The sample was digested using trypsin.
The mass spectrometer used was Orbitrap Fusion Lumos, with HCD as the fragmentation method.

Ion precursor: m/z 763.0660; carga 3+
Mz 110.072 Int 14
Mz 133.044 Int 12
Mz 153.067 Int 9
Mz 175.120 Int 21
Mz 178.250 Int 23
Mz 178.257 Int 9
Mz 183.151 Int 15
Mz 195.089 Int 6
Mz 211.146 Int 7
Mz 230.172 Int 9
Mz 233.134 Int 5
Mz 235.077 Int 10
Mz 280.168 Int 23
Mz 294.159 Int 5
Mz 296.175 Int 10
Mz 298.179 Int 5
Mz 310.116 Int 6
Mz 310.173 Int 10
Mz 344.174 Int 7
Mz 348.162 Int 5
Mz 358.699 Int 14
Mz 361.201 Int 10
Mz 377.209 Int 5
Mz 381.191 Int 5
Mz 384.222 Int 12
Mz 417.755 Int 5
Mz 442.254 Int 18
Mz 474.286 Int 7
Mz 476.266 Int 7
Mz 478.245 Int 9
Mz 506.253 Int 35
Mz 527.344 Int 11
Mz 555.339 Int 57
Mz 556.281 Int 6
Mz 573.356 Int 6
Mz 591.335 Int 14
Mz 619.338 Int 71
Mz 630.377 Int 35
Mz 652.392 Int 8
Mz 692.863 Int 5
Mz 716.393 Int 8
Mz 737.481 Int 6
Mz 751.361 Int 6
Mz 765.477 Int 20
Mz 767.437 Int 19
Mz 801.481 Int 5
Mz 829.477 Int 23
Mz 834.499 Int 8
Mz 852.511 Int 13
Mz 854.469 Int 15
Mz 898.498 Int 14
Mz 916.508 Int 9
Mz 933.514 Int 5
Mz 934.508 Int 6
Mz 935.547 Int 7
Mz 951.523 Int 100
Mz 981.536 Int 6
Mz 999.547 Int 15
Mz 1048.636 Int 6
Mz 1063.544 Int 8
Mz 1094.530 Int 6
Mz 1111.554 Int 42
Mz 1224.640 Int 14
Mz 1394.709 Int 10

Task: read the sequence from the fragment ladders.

A precursor at m/z 763.0660 with charge 3+ means a neutral mass of 2286.176 Da.

Beginning at water plus a proton (19.018), read the y ions from the C-terminus:
y1 175.120: +156.102 = R
y2 361.201: +186.081 = W
y3 474.286: +113.085 = L/I
y4 573.356: +99.070 = V
y5 630.377: +57.021 = G
y6 767.437: +137.060 = H
y7 854.469: +87.032 = S
y8 951.523: +97.054 = P
y9 1111.554: +160.031 = C(+57.02)
y10 1224.640: +113.086 = L/I
Step from the last y ion to MH+: 1062.54 = an unassigned stretch

b series | from N-terminus | start H+ (1.007):
b1 377.209: +376.202 = M(+15.99) with the terminal +229.16
b2 506.253: +129.044 = E
b3 619.338: +113.085 = L/I
b4 716.393: +97.055 = P
b5 829.477: +113.084 = L/I
b6 916.508: +87.031 = S
b7 1063.544: +147.036 = M(+15.99)

So the match is (+229.16)-M(+15.99)ELPISM(+15.99)IC(+57.02)PSHGVIWR, and its mass works out to 2286.153 Da. Note that the steps do not separate L from I.

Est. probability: 99%
Ion assignments: immonium H at 110.072, immonium C(cam) at 133.044, y1 at 175.120, int LP-CO at 183.151, int HG at 195.089, int LP at 211.146, whole tag at 230.172, int SM(+15.99) at 235.077, int PIS-H2O at 280.168, int HGV at 294.159, int PIS at 298.179, y2-NH3 at 344.174, int ISM(+15.99) at 348.162, y2 at 361.201, b1 at 377.209, int SHGV at 381.191, y6²⁺ at 384.222, b2-CH4SO at 442.254, y3 at 474.286, y8²⁺ at 476.266, int PSHGV at 478.245, b2 at 506.253, b3-CH4SO at 555.339, y9²⁺ at 556.281, y4 at 573.356, b3 at 619.338, y5 at 630.377, b4-CH4SO at 652.392, b4 at 716.393, b5-CH4SO at 765.477, y6 at 767.437, a5 at 801.481, b5 at 829.477, b6-CH4SO at 852.511, y7 at 854.469, b6-H2O at 898.498, b6 at 916.508, y8-H2O at 933.514, y8 at 951.523, b7-CH4SO at 999.547, b7 at 1063.544, y9-NH3 at 1094.530, y9 at 1111.554, y10 at 1224.640, y12-CH4SO at 1394.709